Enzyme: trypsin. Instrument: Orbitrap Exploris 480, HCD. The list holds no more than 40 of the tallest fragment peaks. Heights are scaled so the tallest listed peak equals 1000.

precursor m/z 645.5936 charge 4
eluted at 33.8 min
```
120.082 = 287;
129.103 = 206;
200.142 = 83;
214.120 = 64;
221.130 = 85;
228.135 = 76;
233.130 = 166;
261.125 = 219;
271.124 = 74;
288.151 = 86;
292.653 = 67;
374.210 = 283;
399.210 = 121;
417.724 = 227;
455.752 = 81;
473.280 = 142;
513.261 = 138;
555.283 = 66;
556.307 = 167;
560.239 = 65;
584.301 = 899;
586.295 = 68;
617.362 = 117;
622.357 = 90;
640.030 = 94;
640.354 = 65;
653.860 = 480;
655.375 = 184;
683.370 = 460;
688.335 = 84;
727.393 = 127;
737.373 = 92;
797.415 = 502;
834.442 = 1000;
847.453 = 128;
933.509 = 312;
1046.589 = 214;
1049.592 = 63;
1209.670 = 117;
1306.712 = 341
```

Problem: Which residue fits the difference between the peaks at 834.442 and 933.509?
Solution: Gap: 99.067 | Match: valine (V) | Residue mass: 99.068

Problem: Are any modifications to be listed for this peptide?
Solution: Nope.

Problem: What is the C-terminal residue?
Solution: Lysine, symbol K.

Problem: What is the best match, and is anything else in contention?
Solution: MRPAGAVNLDTFPYLVPDEAFKK, very strong

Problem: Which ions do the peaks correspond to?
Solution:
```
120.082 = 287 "Imm-F";
129.103 = 206 "y1-H2O+";
200.142 = 83 "internal NL-CO";
214.120 = 64 "internal VN";
221.130 = 85 "n/a";
228.135 = 76 "internal NL";
233.130 = 166 "internal PY-CO";
261.125 = 219 "internal PY";
271.124 = 74 "b2-NH3+";
288.151 = 86 "b2+";
292.653 = 67 "b6++";
374.210 = 283 "internal PYL";
399.210 = 121 "b8++";
417.724 = 227 "y7++";
455.752 = 81 "b9++";
473.280 = 142 "internal PYLV";
513.261 = 138 "b5+";
555.283 = 66 "b11-NH3++";
556.307 = 167 "a6+";
560.239 = 65 "internal PDEAF";
584.301 = 899 "b6+";
586.295 = 68 "n/a";
617.362 = 117 "n/a";
622.357 = 90 "y5+";
640.030 = 94 "n/a";
640.354 = 65 "n/a";
653.860 = 480 "y11++";
655.375 = 184 "a7+";
683.370 = 460 "b7+";
688.335 = 84 "internal PDEAFK";
727.393 = 127 "y12++";
737.373 = 92 "n/a";
797.415 = 502 "b8+";
834.442 = 1000 "y7+";
847.453 = 128 "n/a";
933.509 = 312 "y8+";
1046.589 = 214 "y9+";
1049.592 = 63 "n/a";
1209.670 = 117 "y10+";
1306.712 = 341 "y11+"
```

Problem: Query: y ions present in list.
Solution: y5, y7, y8, y9, y10, y11 and y12.